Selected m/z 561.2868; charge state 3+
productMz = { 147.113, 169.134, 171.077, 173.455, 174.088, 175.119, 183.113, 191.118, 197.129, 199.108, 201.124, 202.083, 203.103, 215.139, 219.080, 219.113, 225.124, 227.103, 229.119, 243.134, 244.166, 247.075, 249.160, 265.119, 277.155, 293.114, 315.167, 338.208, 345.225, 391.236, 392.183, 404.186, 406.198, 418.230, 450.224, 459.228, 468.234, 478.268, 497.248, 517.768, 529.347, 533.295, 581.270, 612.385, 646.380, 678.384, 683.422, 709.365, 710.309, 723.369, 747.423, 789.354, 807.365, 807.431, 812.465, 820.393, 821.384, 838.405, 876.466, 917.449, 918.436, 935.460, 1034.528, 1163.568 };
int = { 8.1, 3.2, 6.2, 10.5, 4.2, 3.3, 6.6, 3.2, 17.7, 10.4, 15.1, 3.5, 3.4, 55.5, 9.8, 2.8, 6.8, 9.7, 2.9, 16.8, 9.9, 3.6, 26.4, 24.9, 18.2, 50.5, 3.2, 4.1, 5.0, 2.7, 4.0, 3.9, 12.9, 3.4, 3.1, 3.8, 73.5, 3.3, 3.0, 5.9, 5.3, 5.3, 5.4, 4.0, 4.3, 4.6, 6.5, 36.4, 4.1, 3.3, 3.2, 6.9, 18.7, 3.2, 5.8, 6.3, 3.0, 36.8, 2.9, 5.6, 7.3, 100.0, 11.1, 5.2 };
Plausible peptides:
1) ELLYEVPEGGRYEK (very high)
Molecular formula: C76H116N18O25
Calculated mass: 1680.8359 Da
Error: +1.6 ppm
Matched intensity: 77%
Bonds covered: 7 of 13
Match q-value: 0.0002
From protein: Beta-eliminating lyase (tnaA, D5RF17)
Taxon: Fusobacterium nucleatum
Measured neutral mass: 1680.839 Da
Stretches of unproven order: E1-L2, L3-Y4, G9-E13
Identified fragments:
y1: 147.11
y6: 709.37
y7: 838.41
y8: 935.46
y8^2+: 468.23
y9: 1034.53
y9^2+: 517.77
y10: 1163.57
b2: 243.13
y7-H2O: 820.39
y7-NH3: 821.38
y8-H2O: 917.45
y8-NH3: 918.44
y8-H2O^2+: 459.23
b2-H2O: 225.12
b3-H2O: 338.21
a2: 215.14
int VP-CO: 169.13
int VP: 197.13
int PE-CO: 199.11
int EV-CO: 201.12
int PE: 227.10
int EV: 229.12
int LY-CO: 249.16
int YE-CO: 265.12
int LY: 277.16
int YE: 293.11
int YEV: 392.18
int LYE: 406.20
int PEGGR: 497.25
Probable second peptide in the scan: DMEAM(+15.99)AIGLR, 2+, precursor 561.77. Ions: y1 175.12, b2 247.08, y3 345.23, y5 529.35, y7 747.42, y8 876.47

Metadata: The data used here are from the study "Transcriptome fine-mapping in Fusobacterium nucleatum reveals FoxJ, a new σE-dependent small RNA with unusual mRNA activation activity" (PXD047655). Organism(s): Fusobacterium nucleatum subsp. nucleatum ATCC 23726. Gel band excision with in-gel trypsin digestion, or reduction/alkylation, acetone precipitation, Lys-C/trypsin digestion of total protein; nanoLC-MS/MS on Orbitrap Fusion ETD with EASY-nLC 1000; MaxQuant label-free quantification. Proteolysis: trypsin. Acquisition details: instrument Orbitrap Fusion, fragmentation HCD.